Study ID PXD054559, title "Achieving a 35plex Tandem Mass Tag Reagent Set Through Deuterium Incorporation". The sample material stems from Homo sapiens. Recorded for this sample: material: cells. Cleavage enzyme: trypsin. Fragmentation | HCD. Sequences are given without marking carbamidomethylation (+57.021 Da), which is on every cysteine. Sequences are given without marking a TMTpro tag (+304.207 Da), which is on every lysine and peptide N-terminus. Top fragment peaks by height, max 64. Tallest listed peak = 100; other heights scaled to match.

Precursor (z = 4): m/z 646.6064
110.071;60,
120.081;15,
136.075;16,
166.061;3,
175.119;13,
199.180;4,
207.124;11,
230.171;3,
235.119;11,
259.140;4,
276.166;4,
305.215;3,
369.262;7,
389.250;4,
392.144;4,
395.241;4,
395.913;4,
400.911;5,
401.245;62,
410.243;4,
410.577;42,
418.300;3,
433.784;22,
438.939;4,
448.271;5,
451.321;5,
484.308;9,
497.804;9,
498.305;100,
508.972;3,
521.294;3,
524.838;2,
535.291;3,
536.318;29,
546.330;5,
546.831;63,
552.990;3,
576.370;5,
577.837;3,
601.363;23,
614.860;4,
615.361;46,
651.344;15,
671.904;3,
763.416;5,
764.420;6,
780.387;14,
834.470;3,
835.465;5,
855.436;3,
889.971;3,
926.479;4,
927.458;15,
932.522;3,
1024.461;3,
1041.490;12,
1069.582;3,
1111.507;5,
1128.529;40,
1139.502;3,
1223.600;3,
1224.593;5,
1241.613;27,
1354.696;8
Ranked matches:
#1 KEEPHLLSNFEDFLTR - 0.99
Modifications: only the fixed ones; Calculated mass: 2582.3990 Da; Mass error: -1.0 ppm; Share of listed intensity explained: 73%; Protein: EF-hand calcium-binding domain-containing protein 4B (CRACR2A, Q9BSW2); Taxon: Homo sapiens; Residues the ladder does not order: none
Fragment assignments: 110.07 imm. H; 120.08 imm. F; 175.12 y1+; 207.12 int(PH-CO); 235.12 int(PH); 259.14 y2-NH3+; 276.17 y2+; 305.22 tag ion; 369.26 b1++; 389.25 y3+; 392.14 int(FED); 410.58 b5+++; 433.78 b2++; 448.27 b6+++; 498.31 b3++; 536.32 y4+; 546.83 b4++; 552.99 b9+++; 615.36 b5++; 651.34 y5+; 671.90 b6++; 780.39 y6+; 927.46 y7+; 1024.46 y8-NH3+; 1041.49 y8+; 1111.51 y9-NH3+; 1128.53 y9+; 1223.60 y10-H2O+; 1224.59 y10-NH3+; 1241.61 y10+; 1354.70 y11+